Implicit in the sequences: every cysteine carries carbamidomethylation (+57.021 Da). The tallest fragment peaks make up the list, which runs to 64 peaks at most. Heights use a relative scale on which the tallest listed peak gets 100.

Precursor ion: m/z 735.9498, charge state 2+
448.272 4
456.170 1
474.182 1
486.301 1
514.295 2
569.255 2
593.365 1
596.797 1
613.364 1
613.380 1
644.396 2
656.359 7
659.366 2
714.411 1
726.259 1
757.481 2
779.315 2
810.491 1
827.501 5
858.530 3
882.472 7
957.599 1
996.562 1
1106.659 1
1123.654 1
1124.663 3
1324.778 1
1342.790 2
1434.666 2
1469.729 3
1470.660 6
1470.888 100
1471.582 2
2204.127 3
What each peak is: y4 at 448.27, y6 +PV at 644.40, y7 +L at 757.48, y8 +T at 858.53, y9 +V at 957.60, y13 at 1342.79, b5 at 514.30, b6 +V at 613.36, b7 +T at 714.41, b8 +L at 827.50, b11 +PVT at 1124.66, b13 +VT at 1324.78, b11-H2O at 1106.66, a5 at 486.30, p at 1470.89
Putative IDs:
  KGQSLVTLPVTVTK [very strong, 99%]
Modifications: none | Molecular formula: C66H119N17O20 | Error: +2.3 ppm | Bond coverage: 8 of 13 | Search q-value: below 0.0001 | Neutral mass: 1469.885 Da | Stretches of unproven order: G2-L5, P9-V10, V12-T13

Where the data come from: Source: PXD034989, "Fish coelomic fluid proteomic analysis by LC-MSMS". For digestion, trypsin was used. Instrument for these spectra: timsTOF Pro.